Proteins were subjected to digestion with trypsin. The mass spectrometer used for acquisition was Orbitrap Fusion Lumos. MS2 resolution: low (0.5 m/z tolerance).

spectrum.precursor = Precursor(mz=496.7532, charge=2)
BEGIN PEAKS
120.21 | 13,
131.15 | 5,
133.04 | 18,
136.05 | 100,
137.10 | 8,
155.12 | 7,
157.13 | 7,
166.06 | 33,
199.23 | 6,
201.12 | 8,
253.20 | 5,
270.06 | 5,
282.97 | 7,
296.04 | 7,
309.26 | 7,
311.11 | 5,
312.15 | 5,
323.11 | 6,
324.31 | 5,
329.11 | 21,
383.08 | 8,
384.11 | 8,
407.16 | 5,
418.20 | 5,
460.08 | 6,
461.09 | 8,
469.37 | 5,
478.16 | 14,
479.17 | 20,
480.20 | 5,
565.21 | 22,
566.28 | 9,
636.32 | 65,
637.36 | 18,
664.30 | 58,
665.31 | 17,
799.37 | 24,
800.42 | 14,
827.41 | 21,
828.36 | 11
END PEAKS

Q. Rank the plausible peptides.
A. RGFGFVYF [very strong]

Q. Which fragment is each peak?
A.
166.06: y(1) +F
329.11: y(2) +Y
418.20: b(4)
565.21: b(5) +F
664.30: b(6) +V
827.41: b(7) +Y
311.11: y(2)-H2O
636.32: a(6)
799.37: a(7)
120.21: immonium F
136.05: immonium Y
566.28: b(5) isotope
665.31: b(6) isotope
828.36: b(7) isotope